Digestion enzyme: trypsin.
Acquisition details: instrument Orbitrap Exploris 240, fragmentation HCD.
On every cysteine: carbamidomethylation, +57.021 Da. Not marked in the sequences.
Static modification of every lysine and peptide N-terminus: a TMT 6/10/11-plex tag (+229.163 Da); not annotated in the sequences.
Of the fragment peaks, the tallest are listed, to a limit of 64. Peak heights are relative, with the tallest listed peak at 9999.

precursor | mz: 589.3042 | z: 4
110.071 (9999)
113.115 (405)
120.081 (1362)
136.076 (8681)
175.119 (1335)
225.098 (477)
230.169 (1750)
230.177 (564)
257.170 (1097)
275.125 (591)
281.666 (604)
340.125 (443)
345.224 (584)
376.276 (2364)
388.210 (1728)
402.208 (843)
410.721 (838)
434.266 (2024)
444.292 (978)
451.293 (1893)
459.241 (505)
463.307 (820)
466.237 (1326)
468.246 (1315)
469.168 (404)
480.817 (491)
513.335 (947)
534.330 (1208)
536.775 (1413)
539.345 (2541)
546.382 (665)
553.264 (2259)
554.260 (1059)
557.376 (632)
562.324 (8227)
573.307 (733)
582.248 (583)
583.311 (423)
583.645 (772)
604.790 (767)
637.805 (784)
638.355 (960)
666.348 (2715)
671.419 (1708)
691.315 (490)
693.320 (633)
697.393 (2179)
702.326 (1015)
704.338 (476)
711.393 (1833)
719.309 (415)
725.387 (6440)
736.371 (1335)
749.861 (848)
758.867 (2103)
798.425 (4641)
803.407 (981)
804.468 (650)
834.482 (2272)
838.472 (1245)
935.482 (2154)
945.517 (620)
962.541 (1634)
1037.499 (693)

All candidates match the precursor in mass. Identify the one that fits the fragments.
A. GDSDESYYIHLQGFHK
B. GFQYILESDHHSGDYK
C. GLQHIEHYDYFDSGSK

Candidate B, GFQYILESDHHSGDYK. b and y ions that find a matching peak: 3 for A, 14 for B and 2 for C.

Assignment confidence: 0.90
Assignments: {"110.071": "imm(H)", "136.076": "imm(Y)", "562.324": "b3", "725.387": "b4", "798.425": "y5", "539.345": "y2", "376.276": "y1", "697.393": "a4", "935.482": "y6", "758.867": "y11^2", "434.266": "b2", "711.393": "y4", "536.775": "y7^2", "120.081": "imm(F)", "468.246": "y6^2", "838.472": "b5", "534.330": "a3", "702.326": "y10^2", "749.861": "y11-H2O^2", "637.805": "y9^2", "693.320": "y10-H2O^2", "275.125": "int HH", "459.241": "y6-H2O^2", "225.098": "int HS", "340.125": "int SDH", "469.168": "int ESDH"}